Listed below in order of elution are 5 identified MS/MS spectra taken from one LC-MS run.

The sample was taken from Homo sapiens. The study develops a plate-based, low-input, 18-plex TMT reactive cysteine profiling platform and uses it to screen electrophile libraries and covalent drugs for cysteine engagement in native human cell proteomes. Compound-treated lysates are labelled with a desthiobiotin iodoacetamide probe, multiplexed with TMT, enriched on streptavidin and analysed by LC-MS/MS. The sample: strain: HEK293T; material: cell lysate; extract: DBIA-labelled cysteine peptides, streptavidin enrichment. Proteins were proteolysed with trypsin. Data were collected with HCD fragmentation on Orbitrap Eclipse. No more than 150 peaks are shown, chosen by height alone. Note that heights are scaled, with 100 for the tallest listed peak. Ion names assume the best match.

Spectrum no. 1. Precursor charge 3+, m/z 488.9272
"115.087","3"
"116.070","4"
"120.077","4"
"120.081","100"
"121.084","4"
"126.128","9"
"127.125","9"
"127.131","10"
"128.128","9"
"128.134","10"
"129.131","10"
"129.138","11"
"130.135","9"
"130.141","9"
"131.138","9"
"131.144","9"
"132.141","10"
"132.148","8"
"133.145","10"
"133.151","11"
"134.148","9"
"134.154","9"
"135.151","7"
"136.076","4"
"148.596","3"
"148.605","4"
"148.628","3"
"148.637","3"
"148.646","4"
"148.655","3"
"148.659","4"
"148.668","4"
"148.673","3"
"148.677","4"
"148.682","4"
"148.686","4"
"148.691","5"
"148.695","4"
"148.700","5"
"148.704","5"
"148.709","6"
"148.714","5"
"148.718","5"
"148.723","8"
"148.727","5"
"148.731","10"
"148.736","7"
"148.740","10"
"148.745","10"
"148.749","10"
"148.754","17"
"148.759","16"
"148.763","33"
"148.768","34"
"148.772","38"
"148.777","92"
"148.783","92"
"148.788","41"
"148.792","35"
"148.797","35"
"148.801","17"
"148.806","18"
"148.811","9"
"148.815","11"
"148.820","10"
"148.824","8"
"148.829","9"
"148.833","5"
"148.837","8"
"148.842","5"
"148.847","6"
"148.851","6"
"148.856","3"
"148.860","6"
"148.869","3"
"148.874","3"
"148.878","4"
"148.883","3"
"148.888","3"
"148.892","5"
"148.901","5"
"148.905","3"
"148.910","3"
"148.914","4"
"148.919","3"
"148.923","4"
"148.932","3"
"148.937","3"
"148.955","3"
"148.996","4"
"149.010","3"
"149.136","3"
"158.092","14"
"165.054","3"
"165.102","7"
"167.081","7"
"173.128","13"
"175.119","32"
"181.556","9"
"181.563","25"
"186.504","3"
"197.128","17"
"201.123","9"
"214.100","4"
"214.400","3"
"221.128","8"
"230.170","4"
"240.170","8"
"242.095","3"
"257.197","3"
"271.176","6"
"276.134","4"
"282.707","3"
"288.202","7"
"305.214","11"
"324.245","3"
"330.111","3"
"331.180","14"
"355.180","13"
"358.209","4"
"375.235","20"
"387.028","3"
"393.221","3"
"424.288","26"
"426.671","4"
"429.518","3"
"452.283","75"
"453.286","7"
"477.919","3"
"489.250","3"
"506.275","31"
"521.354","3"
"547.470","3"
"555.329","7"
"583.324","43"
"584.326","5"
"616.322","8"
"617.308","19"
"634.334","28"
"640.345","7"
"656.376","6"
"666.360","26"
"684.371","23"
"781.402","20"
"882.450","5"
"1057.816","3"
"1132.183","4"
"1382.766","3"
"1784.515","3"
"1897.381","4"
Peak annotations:
- imm. F, 120.081
- imm. F isotope, 121.084
- reporter ion, 126.128
- reporter ion, 127.125
- reporter ion, 127.131
- reporter ion, 128.128
- reporter ion, 128.134
- reporter ion, 129.131
- reporter ion, 129.138
- reporter ion, 130.135
- reporter ion, 130.141
- reporter ion, 131.138
- reporter ion, 131.144
- reporter ion, 132.141
- reporter ion, 132.148
- reporter ion, 133.145
- reporter ion, 133.151
- reporter ion, 134.148
- reporter ion, 134.154
- reporter ion, 135.151
- y1-NH3, 158.092
- y1, 175.119
- y2-NH3, 271.176
- y2, 288.202
- tag ion, 305.214
- y3-NH3, 358.209
- y3, 375.235
- a1, 424.288
- b1, 452.283
- b1 isotope, 453.286
- y4, 506.275
- a2, 555.329
- b2, 583.324
- b2 isotope, 584.326
- y5-H2O, 616.322
- y5-NH3, 617.308
- y5, 634.334
- a3, 656.376
- b3-H2O, 666.360
- b3, 684.371
- y6, 781.402
- y7, 882.450
Candidate: (+304.21)-FMTFQMSLR
ID confidence: high
Alternative assignments: -
Chemical formula: C60[13C]7H106N14[15N]2O16S2
Error: +0.5 ppm
Intensity explained: 41%
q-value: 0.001

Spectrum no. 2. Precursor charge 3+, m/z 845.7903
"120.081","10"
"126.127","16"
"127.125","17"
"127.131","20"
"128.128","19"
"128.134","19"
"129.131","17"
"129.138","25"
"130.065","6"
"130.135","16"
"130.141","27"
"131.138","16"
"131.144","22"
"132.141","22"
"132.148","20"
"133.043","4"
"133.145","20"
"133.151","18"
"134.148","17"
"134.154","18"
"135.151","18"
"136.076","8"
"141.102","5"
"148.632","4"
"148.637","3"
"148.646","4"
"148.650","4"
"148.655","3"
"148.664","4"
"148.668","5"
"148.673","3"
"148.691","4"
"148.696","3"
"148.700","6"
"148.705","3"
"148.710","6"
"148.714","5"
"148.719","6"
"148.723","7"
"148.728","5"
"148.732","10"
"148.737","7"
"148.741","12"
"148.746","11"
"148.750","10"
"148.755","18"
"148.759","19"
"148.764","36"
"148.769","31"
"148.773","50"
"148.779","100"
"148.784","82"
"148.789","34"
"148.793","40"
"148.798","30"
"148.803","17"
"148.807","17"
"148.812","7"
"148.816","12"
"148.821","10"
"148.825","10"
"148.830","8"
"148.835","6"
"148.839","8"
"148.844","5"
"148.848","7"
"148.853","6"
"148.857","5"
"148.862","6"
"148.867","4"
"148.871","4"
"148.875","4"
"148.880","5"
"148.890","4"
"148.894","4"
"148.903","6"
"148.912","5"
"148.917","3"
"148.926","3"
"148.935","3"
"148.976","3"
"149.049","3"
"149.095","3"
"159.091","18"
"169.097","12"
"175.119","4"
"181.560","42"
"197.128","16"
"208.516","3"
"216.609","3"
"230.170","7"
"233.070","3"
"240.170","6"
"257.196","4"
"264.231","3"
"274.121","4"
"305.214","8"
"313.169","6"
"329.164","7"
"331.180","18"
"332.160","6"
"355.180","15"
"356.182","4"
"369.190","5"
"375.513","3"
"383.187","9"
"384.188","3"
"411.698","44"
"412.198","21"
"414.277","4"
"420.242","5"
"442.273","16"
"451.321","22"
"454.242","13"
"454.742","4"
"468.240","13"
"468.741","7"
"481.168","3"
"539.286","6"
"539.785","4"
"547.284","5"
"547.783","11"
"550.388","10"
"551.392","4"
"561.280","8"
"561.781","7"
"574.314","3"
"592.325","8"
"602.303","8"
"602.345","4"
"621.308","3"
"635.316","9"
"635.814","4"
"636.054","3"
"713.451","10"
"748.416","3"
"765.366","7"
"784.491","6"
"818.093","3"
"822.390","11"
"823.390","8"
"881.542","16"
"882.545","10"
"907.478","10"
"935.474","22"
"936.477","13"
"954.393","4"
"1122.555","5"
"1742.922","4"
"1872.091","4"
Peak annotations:
- imm. F, 120.081
- reporter ion, 126.127
- reporter ion, 127.125
- reporter ion, 127.131
- reporter ion, 128.128
- reporter ion, 128.134
- reporter ion, 129.131
- reporter ion, 129.138
- reporter ion, 130.135
- reporter ion, 130.141
- reporter ion, 131.138
- reporter ion, 131.144
- reporter ion, 132.141
- reporter ion, 132.148
- imm. C(cam), 133.043
- reporter ion, 133.145
- reporter ion, 133.151
- reporter ion, 134.148
- reporter ion, 134.154
- reporter ion, 135.151
- imm. Y, 136.076
- imm. W, 159.091
- tag ion, 305.214
- PAY internal, 332.160
- b3²⁺, 383.187
- b4²⁺, 411.698
- b4²⁺ isotope, 412.198
- a1, 414.277
- b1, 442.273
- y1, 451.321
- b5²⁺, 468.240
- b5²⁺ isotope, 468.741
- y2, 550.388
- y2 isotope, 551.392
- b6²⁺, 561.280
- b6²⁺ isotope, 561.781
- a2, 574.314
- b2, 602.303
- y3, 713.451
- b3, 765.366
- y4, 784.491
- b4, 822.390
- b4 isotope, 823.390
- y5, 881.542
- y5 isotope, 882.545
- a5, 907.478
- b5, 935.474
- b5 isotope, 936.477
Candidate: (+304.21)-HC(+57.02)YGLWFIC(+57.02)LPAYVK(+304.21)
ID confidence: high
Alternative assignments: -
Chemical formula: C109[13C]14H181N23[15N]4O26S2
Error: +1.1 ppm
Intensity explained: 40%
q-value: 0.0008

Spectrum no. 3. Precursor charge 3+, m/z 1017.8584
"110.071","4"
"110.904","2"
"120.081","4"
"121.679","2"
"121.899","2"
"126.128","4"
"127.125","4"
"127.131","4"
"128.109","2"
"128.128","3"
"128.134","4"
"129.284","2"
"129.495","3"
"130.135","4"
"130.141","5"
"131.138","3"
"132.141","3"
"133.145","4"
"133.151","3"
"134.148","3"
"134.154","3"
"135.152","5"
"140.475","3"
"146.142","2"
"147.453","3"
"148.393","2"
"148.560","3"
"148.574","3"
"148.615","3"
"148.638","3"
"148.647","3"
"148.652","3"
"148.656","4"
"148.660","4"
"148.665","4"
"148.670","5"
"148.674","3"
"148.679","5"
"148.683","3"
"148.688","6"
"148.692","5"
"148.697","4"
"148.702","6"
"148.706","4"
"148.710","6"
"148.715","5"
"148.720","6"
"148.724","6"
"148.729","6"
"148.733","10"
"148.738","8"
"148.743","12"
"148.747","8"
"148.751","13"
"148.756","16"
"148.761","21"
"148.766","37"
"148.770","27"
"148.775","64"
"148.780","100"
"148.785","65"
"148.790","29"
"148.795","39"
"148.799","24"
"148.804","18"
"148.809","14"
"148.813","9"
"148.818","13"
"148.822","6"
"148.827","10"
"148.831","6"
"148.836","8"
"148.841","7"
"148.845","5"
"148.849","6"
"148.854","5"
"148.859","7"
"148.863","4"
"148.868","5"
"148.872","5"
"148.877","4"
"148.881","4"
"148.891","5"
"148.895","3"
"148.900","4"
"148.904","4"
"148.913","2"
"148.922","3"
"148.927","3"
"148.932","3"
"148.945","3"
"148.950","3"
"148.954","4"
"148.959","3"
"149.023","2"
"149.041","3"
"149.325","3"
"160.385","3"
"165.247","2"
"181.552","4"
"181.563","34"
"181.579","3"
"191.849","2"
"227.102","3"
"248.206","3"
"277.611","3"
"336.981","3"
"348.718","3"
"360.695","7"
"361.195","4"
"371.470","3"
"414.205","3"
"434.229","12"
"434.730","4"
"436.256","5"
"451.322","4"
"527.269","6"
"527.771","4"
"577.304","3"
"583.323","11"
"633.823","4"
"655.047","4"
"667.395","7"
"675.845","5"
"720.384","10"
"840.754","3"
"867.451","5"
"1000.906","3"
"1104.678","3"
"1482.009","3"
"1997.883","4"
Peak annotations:
- imm. H, 110.071
- imm. F, 120.081
- reporter ion, 126.128
- reporter ion, 127.125
- reporter ion, 127.131
- reporter ion, 128.128
- reporter ion, 128.134
- reporter ion, 130.135
- reporter ion, 130.141
- reporter ion, 131.138
- reporter ion, 132.141
- reporter ion, 133.145
- reporter ion, 133.151
- reporter ion, 134.148
- reporter ion, 134.154
- reporter ion, 135.152
- b3²⁺, 360.695
- b3²⁺ isotope, 361.195
- b4²⁺, 434.229
- b4²⁺ isotope, 434.730
- b1, 436.256
- y1, 451.322
- b5²⁺, 527.269
- b5²⁺ isotope, 527.771
- b2, 583.323
- b7²⁺, 633.823
- y3, 667.395
- b3, 720.384
- b4, 867.451
Candidate: (+304.21)-MFHFWVNTFFIPGPEETSEK(+304.21)
ID confidence: fairly high
Alternative assignments: -
Chemical formula: C133[13C]14H209N27[15N]4O37S
Error: +1.2 ppm
Intensity explained: 14%
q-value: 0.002

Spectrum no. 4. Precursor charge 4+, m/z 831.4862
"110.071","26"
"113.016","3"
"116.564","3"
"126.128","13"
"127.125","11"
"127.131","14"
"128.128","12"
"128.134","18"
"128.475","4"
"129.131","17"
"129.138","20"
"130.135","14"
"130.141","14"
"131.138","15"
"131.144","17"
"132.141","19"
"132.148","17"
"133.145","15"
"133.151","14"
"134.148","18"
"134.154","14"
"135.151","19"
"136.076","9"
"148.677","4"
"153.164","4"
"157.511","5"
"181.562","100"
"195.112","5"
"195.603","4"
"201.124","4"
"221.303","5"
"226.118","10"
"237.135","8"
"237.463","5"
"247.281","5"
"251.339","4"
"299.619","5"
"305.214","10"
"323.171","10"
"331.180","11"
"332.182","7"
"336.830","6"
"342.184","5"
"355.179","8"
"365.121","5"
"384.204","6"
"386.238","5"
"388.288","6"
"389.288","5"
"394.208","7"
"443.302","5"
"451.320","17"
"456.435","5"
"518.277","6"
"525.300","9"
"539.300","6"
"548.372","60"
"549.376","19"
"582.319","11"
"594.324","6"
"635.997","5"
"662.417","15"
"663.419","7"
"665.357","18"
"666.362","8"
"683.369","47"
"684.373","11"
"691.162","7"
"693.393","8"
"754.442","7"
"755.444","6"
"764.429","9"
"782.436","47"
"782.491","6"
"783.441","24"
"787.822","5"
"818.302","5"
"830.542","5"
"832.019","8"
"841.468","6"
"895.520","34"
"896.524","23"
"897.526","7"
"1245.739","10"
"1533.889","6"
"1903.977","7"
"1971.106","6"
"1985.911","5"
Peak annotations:
- imm. H, 110.071
- reporter ion, 126.128
- reporter ion, 127.125
- reporter ion, 127.131
- reporter ion, 128.128
- reporter ion, 128.134
- reporter ion, 129.131
- reporter ion, 129.138
- reporter ion, 130.135
- reporter ion, 130.141
- reporter ion, 131.138
- reporter ion, 131.144
- reporter ion, 132.141
- reporter ion, 132.148
- reporter ion, 133.145
- reporter ion, 133.151
- reporter ion, 134.148
- reporter ion, 134.154
- reporter ion, 135.151
- imm. Y, 136.076
- PP internal, 195.112
- TV internal, 201.124
- PQ internal, 226.118
- HV internal, 237.135
- tag ion, 305.214
- PPQ internal, 323.171
- VFH internal, 384.204
- PPQA internal, 394.208
- y1, 451.320
- b2, 525.300
- y2, 548.372
- y2 isotope, 549.376
- b3, 582.319
- PPQASL internal, 594.324
- y3, 662.417
- y3 isotope, 663.419
- b4-H2O, 665.357
- b4-H2O isotope, 666.362
- b4, 683.369
- b4 isotope, 684.373
- a5, 754.442
- a5 isotope, 755.444
- b5-H2O, 764.429
- b5, 782.436
- b5 isotope, 783.441
- b6, 895.520
- b6 isotope, 896.524
- b6 2nd isotope, 897.526
- b16, 1971.106
Candidate: (+304.21)-GYGTVIPPQASLVFHVLLIDVHNPK(+304.21)
ID confidence: fairly high
Alternative assignments: -
Chemical formula: C144[13C]14H250N34[15N]4O39
Error: +1.8 ppm
Intensity explained: 71%
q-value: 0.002

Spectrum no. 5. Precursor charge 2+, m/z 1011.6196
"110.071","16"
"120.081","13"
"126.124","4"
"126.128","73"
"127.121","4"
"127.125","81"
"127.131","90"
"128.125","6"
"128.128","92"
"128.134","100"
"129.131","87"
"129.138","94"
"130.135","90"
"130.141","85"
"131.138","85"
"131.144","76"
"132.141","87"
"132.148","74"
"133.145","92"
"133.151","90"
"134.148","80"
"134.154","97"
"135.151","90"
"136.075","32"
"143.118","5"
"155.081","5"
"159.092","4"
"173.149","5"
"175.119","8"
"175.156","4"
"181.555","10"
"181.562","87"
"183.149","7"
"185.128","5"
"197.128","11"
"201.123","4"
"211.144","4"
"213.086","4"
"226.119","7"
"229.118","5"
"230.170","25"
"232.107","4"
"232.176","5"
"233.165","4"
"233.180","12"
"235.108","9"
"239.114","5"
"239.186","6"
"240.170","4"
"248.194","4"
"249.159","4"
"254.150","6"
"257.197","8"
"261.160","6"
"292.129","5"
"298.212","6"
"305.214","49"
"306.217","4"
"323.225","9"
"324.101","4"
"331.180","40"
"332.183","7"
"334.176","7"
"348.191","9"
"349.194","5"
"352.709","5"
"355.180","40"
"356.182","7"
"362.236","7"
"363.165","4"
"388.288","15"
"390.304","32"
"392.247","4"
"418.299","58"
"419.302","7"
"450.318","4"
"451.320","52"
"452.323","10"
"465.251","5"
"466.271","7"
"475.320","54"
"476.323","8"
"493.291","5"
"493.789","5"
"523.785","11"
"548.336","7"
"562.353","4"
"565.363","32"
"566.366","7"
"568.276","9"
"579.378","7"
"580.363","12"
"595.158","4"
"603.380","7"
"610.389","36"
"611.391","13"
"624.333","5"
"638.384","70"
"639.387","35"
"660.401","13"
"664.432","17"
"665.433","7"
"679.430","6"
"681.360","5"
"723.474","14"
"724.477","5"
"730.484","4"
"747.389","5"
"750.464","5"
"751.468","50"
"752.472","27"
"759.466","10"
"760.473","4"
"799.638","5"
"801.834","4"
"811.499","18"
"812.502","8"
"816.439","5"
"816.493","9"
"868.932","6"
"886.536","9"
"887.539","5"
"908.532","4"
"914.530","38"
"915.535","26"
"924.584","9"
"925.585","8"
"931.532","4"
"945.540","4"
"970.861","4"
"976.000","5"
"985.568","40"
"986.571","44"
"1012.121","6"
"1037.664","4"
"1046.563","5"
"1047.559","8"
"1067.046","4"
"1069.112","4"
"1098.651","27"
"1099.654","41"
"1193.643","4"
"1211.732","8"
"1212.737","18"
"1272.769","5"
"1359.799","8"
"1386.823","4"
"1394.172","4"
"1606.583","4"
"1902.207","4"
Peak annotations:
- imm. F, 120.081
- reporter ion, 126.124
- reporter ion, 126.128
- reporter ion, 127.121
- reporter ion, 127.125
- reporter ion, 127.131
- reporter ion, 128.125
- reporter ion, 128.128
- reporter ion, 128.134
- reporter ion, 129.131
- reporter ion, 129.138
- reporter ion, 130.135
- reporter ion, 130.141
- reporter ion, 131.138
- reporter ion, 131.144
- reporter ion, 132.141
- reporter ion, 132.148
- reporter ion, 133.145
- reporter ion, 133.151
- reporter ion, 134.148
- reporter ion, 134.154
- reporter ion, 135.151
- imm. Y, 136.075
- AL internal, 185.128
- LF-CO internal, 233.165
- YA internal, 235.108
- LF internal, 261.160
- ALL internal, 298.212
- tag ion, 305.214
- tag ion isotope, 306.217
- GYI internal, 334.176
- IYA internal, 348.191
- a1, 390.304
- b1, 418.299
- b1 isotope, 419.302
- y1, 451.320
- y1 isotope, 452.323
- b2, 475.320
- b2 isotope, 476.323
- y2-NH3, 548.336
- y2, 565.363
- y2 isotope, 566.366
- a3, 610.389
- a3 isotope, 611.391
- b3, 638.384
- b3 isotope, 639.387
- y3, 664.432
- y3 isotope, 665.433
- a4, 723.474
- a4 isotope, 724.477
- b4, 751.468
- b4 isotope, 752.472
- y4, 811.499
- y4 isotope, 812.502
- a5, 886.536
- a5 isotope, 887.539
- b5, 914.530
- b5 isotope, 915.535
- y5, 924.584
- y5 isotope, 925.585
- b6, 985.568
- b6 isotope, 986.571
- y6, 1037.664
- b7, 1098.651
- b8, 1211.732
Candidate: (+304.21)-IGYIYALLFVNK(+304.21)
ID confidence: high
Alternative assignments: -
Chemical formula: C87[13C]14H158N16[15N]4O22
Error: +1.8 ppm
Intensity explained: 78%
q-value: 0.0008